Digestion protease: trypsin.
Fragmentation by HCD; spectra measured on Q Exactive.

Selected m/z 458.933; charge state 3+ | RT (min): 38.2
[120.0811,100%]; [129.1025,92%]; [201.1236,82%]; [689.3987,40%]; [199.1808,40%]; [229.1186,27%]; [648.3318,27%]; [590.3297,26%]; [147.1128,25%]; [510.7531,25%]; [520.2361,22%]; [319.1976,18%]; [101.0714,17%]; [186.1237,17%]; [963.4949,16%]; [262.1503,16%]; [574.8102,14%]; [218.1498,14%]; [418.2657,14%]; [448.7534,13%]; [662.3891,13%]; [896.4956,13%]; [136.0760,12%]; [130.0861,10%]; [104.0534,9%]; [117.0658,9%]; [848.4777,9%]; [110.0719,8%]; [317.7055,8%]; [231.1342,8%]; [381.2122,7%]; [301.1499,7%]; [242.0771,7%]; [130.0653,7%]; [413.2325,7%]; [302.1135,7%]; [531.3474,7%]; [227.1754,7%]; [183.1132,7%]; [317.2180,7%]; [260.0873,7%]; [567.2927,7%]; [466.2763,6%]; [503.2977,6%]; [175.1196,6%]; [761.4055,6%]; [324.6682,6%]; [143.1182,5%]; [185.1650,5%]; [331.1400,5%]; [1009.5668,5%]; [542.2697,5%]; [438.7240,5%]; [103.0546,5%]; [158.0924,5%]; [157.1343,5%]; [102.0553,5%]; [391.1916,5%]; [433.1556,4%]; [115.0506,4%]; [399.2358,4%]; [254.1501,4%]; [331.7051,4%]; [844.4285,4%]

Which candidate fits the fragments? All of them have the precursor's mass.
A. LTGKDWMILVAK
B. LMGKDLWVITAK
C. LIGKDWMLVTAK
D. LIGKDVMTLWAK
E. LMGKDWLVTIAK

C: LIGKDWMLVTAK.

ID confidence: almost certain
Peak annotations:
  104.0534 immonium M
  129.1025 y1-H2O
  130.0861 y1-NH3
  147.1128 y1
  199.1808 a2
  201.1236 y2-NH3
  218.1498 y2
  227.1754 b2
  301.1499 GKD internal
  319.1976 y3
  418.2657 y4
  433.1556 DWM internal
  531.3474 y5
  574.8102 y10^2
  662.3891 y6
  848.4777 y7
  963.4949 y8
Probably mixed in: DLVSWGIK, charge 2, m/z 459.26; its peaks: b2 229.1186, y3 317.2180, y4 503.2977, y5 590.3297, y6 689.3987